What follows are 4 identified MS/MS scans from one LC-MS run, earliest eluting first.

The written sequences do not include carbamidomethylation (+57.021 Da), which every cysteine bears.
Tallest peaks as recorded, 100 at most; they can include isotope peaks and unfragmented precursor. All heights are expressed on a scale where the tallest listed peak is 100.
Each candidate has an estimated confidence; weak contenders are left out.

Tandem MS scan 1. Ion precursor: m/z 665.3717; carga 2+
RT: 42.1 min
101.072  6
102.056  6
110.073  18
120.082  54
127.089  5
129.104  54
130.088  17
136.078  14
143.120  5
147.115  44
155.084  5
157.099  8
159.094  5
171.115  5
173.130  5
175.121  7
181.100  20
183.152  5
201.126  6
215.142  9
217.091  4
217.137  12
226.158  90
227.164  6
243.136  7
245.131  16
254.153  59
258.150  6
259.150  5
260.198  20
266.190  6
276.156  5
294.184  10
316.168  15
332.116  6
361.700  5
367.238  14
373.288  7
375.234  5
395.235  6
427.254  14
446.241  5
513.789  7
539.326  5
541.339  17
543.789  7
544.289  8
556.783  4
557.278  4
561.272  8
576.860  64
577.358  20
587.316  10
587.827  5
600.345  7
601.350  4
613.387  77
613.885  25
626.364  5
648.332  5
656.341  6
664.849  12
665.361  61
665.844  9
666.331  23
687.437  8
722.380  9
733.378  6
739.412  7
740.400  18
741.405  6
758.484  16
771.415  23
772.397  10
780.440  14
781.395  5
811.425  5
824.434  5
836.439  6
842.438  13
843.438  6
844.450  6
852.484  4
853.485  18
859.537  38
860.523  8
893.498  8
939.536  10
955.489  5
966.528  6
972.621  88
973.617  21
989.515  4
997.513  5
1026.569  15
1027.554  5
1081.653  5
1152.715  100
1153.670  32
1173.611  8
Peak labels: 147.115 (y1+ +K); 276.156 (y2+ +E); 739.412 (y6+); 852.484 (y7+ +L); 939.536 (y8+ +S); 1026.569 (y9+ +S); 513.789 (y9++); 1173.611 (y10+ +F); 587.316 (y10++); 157.099 (b2+ +GV); 955.489 (b9+); 130.088 (y1-NH3+); 258.150 (y2-H2O+); 722.380 (y6-NH3+); 361.700 (y6-NH3++); 129.104 (a2+); 665.361 (parent++); 102.056 (imm(E)); 110.073 (imm(H)); 120.082 (imm(F))
Leading candidate: GVFSSLNHIVEK
Confidence: 90%

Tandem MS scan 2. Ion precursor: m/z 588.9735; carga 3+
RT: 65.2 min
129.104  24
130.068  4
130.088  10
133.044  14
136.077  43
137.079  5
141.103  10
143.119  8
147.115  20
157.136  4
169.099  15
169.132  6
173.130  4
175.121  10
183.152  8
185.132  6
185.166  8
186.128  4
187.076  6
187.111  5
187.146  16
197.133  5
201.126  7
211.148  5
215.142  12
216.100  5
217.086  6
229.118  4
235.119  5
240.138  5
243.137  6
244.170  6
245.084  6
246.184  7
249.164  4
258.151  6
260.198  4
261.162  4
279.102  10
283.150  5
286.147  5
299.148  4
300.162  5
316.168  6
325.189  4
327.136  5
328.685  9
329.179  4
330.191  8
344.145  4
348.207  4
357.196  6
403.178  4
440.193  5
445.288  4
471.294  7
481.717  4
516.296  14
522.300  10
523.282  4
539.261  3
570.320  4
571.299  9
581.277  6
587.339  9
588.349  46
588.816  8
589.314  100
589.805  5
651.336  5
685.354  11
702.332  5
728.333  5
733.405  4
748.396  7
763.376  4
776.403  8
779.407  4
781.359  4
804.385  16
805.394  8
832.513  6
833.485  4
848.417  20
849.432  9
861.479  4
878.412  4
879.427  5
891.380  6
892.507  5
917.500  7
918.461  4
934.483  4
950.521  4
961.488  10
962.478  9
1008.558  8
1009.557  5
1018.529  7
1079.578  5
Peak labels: 147.115 (y1+ +K); 246.184 (y2+ +V); 522.300 (y4+ +FE); 685.354 (y5+ +Y); 848.417 (y6+ +Y); 961.488 (y7+ +I); 1018.529 (y8+ +G); 235.119 (b2+ +HP); 348.207 (b3+ +I); 516.296 (b5+ +PA); 587.339 (b6+ +A); 804.385 (b8+ +CG); 129.104 (y1-H2O+); 130.088 (y1-NH3+); 581.277 (y9-NH3++); 330.191 (b3-H2O+); 240.138 (internal PAA); 133.044 (imm(C(cam))); 136.077 (imm(Y)); 137.079 (imm(Y) isotope); 805.394 (b8+ isotope)
Leading candidate: HPIPAACGIYYFEVK
Confidence: 99%

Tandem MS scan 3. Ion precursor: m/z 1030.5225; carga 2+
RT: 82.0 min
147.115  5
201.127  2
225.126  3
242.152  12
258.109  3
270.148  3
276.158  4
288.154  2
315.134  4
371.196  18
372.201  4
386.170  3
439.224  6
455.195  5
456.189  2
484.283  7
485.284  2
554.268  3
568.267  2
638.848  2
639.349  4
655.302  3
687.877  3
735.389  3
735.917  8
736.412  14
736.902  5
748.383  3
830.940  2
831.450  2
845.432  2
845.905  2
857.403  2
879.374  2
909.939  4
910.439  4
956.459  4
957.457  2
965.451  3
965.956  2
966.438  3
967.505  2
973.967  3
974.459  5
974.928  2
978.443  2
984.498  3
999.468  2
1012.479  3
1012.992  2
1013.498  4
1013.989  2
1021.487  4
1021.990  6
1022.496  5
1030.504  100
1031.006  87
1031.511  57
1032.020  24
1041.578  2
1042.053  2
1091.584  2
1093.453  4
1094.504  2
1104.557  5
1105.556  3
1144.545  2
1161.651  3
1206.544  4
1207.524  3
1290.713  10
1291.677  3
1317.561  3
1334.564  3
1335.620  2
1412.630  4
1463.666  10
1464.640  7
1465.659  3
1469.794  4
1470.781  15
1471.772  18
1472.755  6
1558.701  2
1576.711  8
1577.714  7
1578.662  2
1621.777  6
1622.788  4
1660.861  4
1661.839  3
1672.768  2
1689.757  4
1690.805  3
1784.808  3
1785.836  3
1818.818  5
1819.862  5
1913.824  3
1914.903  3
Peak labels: 147.115 (y1+ +K); 276.158 (y2+ +E); 439.224 (y3+ +Y); 568.267 (y4+ +E); 655.302 (y5+ +S); 857.403 (y7+ +TT); 956.459 (y8+ +V); 1093.453 (y9+ +D[Cation:Na]); 1206.544 (y10+ +L); 1463.666 (y12+ +EQ); 1576.711 (y13+ +I); 845.432 (y14++ +I); 909.939 (y15++ +E); 973.967 (y16++ +Q); 242.152 (b2+ +IQ); 371.196 (b3+ +E); 484.283 (b4+ +I); 1104.557 (b9+); 1621.777 (b14+); 1317.561 (y11-NH3+); 1558.701 (y13-H2O+); 1672.768 (y14-NH3+); 965.451 (y16-NH3++); 225.126 (b2-NH3+); 1021.487 (parent-H2O++); 372.201 (b3+ isotope); 485.284 (b4+ isotope); 910.439 (y15++ isotope); 957.457 (y8+ isotope); 965.956 (y16-NH3++ isotope); 1021.990 (parent-H2O++ isotope); 1022.496 (parent-H2O++ 2nd isotope); 1105.556 (b9+ isotope); 1577.714 (y13+ isotope); 1622.788 (b14+ isotope)
Leading candidate: IQEIIEQLDVTTSEYEK plus a sodium ion in place of a proton (+21.982 Da), site not determined
Confidence: 90%

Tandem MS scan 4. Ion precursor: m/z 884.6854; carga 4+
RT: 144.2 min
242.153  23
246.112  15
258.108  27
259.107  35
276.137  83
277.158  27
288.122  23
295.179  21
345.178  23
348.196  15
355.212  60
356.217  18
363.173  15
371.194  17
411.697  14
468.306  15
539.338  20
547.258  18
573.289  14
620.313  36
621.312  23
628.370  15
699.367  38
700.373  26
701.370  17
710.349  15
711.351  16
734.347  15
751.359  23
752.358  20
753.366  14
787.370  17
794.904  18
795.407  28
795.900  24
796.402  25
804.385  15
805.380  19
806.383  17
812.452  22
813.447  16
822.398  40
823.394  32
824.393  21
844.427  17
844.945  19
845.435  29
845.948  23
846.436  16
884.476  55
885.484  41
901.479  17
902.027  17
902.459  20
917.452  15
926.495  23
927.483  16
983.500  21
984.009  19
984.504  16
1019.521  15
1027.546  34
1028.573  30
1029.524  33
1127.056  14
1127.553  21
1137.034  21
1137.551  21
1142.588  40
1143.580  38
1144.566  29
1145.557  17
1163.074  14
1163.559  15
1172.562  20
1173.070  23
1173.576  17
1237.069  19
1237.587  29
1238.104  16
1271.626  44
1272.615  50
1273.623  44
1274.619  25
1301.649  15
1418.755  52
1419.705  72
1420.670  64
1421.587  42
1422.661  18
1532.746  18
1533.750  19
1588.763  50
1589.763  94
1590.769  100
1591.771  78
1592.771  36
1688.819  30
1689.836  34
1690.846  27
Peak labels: 355.212 (y3+ +HAK); 468.306 (y4+ +I); 539.338 (y5+ +A); 699.367 (y6+ +C); 812.452 (y7+ +L); 926.495 (y8+ +N); 1027.546 (y9+ +T); 1142.588 (y10+ +D); 1271.626 (y11+ +E); 1588.763 (y14+ +GLF); 794.904 (y14++); 844.427 (y15++ +V); 1137.034 (y20++); 1172.562 (y21++ +A); 1237.069 (y22++ +E); 1029.524 (y28+++); 276.137 (b2+ +FQ); 363.173 (b3+ +S); 620.313 (b6+ +SAV); 751.359 (b7+ +M); 822.398 (b8+ +A); 795.407 (y7-NH3+); 1163.559 (y21-H2O++); 259.107 (b2-NH3+); 804.385 (b8-H2O+); 917.452 (b9-H2O+); 246.112 (internal SSA); 288.122 (internal EAS); 345.178 (internal SSAV); 348.196 (internal AYL); 371.194 (internal LQE); 356.217 (y3+ isotope); 621.312 (b6+ isotope); 700.373 (y6+ isotope); 701.370 (y6+ 2nd isotope); 752.358 (b7+ isotope); 753.366 (b7+ 2nd isotope); 823.394 (b8+ isotope); 824.393 (b8+ 2nd isotope); 1173.070 (y21++ isotope); 1173.576 (y21++ 2nd isotope); 1589.763 (y14+ isotope); 1590.769 (y14+ 2nd isotope); 1591.771 (y14+ 3rd isotope)
Leading candidate: FQSSAVMALQEASEAYLVGLFEDTNLCAIHAK with a sodium ion in place of a proton (+21.982 Da); the site is not settled
Confidence: 90%

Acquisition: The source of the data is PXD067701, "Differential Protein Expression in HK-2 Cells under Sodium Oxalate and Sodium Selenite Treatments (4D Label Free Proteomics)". The sample was obtained from Homo sapiens. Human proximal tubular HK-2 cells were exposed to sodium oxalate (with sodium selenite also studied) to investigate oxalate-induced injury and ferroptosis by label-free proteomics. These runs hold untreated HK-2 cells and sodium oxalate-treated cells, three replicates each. Proteolytic enzyme: trypsin. Note that the data were acquired on Q Exactive with HCD fragmentation.